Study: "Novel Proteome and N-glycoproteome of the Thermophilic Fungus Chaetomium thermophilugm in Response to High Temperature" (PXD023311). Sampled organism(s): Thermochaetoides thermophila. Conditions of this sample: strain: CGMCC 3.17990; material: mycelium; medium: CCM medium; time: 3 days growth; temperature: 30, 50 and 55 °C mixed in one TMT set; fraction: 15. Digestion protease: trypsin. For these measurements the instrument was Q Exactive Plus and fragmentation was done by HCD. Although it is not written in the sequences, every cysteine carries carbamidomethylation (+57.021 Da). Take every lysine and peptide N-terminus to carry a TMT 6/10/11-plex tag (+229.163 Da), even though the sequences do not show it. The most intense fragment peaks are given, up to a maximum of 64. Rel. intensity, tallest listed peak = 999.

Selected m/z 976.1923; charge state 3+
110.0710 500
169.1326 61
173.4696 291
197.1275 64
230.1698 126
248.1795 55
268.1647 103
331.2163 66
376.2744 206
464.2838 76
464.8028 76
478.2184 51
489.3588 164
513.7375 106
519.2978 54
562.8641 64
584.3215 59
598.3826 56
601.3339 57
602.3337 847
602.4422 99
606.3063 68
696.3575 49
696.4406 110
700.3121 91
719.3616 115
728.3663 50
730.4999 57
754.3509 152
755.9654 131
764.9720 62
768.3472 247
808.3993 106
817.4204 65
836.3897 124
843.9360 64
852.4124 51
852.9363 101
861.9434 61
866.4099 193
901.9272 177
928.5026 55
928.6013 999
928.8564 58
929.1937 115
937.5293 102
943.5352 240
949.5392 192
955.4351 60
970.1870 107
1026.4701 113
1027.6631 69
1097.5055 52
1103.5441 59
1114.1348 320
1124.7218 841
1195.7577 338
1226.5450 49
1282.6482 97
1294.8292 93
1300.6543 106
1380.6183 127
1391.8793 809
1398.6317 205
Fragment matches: 928.6013 = y6, 602.3337 = b4-H3PO4, 1124.7218 = y8, 1391.8793 = y11, 110.0710 = imm H, 1195.7577 = y9, 1114.1348 = y20^2+, 768.3472 = b13^2+, 943.5352 = p-H3PO4^3+, 376.2744 = y1, 1398.6317 = b12, 866.4099 = b15^2+, 901.9272 = b16^2+, 489.3588 = y2, 755.9654 = y12-H2O^2+, 1380.6183 = b12-H2O, 230.1698 = intact tag, 719.3616 = b13-H3PO4^2+, 1026.4701 = b8, 696.4406 = y11^2+, 970.1870 = p-H2O^3+, 1300.6543 = b12-H3PO4, 268.1647 = PVA internal, 852.9363 = b16-H3PO4^2+, 602.4422 = y3, 1294.8292 = y10, 700.3121 = b4, 464.2838 = PVAPV internal, 464.8028 = y6^2+, 1027.6631 = y7, 331.2163 = b1, 817.4204 = b15-H3PO4^2+, 197.1275 = PV internal, 562.8641 = y8^2+, 764.9720 = y12^2+, 169.1326 = PV-CO internal, 955.4351 = b7, 730.4999 = y4, 598.3826 = y9^2+, 519.2978 = b3, 1097.5055 = b9, 1226.5450 = b10
Sequence: TSTT(ph)PSAAAETAHPVAPVPTQILK - 95%
Molecular formula: C121[13C]8H215N30[15N]2O42P; Monoisotopic mass: 2925.5618 Da; Mass error: -2.3 ppm; Matched intensity: 81%; Cleavages seen: 18 of 23; Protein: EDC4-like protein pdc1 beta-propeller domain-containing protein (CTHT_0007720, G0RYS4); Protein positions: 339-362; Taxon: Chaetomium thermophilum; Order not fixed by the main ion series: S2-T3, P5-A7, T11-A12, P19-T20